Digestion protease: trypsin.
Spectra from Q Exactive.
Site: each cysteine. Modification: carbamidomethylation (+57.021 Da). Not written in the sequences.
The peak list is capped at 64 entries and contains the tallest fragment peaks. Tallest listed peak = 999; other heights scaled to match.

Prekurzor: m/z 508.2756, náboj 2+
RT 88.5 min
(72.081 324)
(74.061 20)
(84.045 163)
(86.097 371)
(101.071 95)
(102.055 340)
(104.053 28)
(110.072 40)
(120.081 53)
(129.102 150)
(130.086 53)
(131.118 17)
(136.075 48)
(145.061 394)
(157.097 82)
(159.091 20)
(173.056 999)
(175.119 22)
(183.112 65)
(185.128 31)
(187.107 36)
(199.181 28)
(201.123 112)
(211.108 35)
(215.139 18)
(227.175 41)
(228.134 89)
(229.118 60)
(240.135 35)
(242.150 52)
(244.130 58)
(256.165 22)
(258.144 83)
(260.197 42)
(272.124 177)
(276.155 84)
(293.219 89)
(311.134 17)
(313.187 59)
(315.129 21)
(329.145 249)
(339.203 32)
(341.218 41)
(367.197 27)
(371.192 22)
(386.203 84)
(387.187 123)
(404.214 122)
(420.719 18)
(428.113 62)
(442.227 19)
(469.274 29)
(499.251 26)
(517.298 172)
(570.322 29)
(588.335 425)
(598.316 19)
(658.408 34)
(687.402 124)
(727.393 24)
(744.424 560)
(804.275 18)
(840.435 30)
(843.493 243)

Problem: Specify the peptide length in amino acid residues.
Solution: Its length is 9 residues.

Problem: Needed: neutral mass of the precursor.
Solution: Subtract 1.00728 from the m/z and multiply the result by 2: 1014.537 Da.

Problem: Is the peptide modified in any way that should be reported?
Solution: Yes. To report: carbamylation on the N-terminus.

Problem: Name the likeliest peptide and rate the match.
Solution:
  [Carbamyl]-EVGVALQEK (confidence 90%)

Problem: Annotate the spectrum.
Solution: imm(V) (72.081), imm(E-H2O) (84.045), imm(L/I) (86.097), imm(Q) (101.071), imm(E) (102.055), y1-H2O (129.102), y1-NH3 (130.086), a1 (145.061), internal-VG (157.097), b1 (173.056), internal-AL (185.128), internal-GVA (228.134), internal-LQ (242.150), a2 (244.130), internal-VGV (256.165), y2-H2O (258.144), b2 (272.124), y2 (276.155), b3-H2O (311.134), internal-ALQ (313.187), b3 (329.145), internal-GVAL (341.218), internal-LQE (371.192), y3-H2O (386.203), y3-NH3 (387.187), y3 (404.214), internal-ALQE (442.227), b5 (499.251), y4 (517.298), y5-H2O (570.322), y5 (588.335), y6 (687.402), y7-NH3 (727.393), y7 (744.424), y8 (843.493)

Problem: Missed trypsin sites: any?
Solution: None were missed.

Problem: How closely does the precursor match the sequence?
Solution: Calculated m/z: 508.2746; error: +2.0 ppm.

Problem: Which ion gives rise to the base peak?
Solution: m/z 173.056 = b1; the first residue (E), charge 1+.

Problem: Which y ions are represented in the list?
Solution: y2, y3, y4, y5, y6, y7 and y8.